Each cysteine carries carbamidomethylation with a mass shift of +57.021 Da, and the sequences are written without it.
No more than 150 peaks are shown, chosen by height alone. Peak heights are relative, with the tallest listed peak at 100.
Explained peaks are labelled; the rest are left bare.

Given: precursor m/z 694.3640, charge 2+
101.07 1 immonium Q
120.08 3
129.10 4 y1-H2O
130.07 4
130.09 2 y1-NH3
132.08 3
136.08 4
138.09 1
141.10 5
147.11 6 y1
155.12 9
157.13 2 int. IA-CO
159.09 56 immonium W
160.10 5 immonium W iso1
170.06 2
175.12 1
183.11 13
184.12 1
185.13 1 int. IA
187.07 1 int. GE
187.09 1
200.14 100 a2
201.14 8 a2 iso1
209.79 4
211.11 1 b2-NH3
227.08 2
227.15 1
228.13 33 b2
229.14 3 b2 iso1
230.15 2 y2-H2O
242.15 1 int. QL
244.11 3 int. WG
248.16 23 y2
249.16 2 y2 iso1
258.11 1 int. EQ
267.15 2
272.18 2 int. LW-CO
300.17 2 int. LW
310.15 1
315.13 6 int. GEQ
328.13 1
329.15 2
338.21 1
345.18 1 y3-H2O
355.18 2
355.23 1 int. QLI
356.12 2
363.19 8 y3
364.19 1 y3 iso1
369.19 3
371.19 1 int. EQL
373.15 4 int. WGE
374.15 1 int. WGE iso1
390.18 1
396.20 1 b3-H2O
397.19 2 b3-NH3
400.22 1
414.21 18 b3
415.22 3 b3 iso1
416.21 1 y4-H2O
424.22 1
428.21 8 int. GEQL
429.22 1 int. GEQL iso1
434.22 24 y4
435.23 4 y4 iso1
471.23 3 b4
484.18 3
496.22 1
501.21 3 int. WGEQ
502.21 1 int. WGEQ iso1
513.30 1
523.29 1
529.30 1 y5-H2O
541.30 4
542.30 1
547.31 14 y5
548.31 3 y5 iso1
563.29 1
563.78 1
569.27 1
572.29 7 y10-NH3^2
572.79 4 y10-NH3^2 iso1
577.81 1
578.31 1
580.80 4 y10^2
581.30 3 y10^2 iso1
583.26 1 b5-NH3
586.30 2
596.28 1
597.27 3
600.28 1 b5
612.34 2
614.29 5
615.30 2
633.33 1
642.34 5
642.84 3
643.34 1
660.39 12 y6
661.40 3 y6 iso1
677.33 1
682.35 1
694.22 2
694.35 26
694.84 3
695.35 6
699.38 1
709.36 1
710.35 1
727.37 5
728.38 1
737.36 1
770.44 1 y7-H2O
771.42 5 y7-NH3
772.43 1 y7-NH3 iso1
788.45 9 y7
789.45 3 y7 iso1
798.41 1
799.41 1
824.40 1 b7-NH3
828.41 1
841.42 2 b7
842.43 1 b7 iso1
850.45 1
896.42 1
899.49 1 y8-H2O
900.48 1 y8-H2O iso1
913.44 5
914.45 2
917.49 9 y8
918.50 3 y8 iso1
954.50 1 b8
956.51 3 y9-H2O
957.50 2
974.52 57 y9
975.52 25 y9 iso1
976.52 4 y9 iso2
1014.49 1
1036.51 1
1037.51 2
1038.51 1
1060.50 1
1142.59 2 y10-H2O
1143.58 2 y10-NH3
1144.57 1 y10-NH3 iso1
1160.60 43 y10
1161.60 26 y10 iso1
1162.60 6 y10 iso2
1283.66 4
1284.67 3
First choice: NLWGEQLIADTK (high, 99%)
Mods: none
Elemental formula: C62H98N16O20
Theoretical neutral mass: 1386.7143 Da
Backbone bonds with an ion: 10 of 11
Source protein: Sll0837 protein (sll0837, P73762)
Location: 261-272
Precursor neutral mass: 1386.713 Da

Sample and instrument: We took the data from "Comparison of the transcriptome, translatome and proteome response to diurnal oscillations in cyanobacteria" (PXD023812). The sample material stems from Synechocystis sp. PCC 6803 substr. GT-I. The sample: strain: PCC 6803 substrain GT-I; material: cells; medium: BG-11; setting: turbidostat photobioreactor, artificial day-night light regime, 7% CO2. Digestion of the proteins employed trypsin. The peptide ions were fragmented by HCD; the mass spectrometer was Q Exactive HF.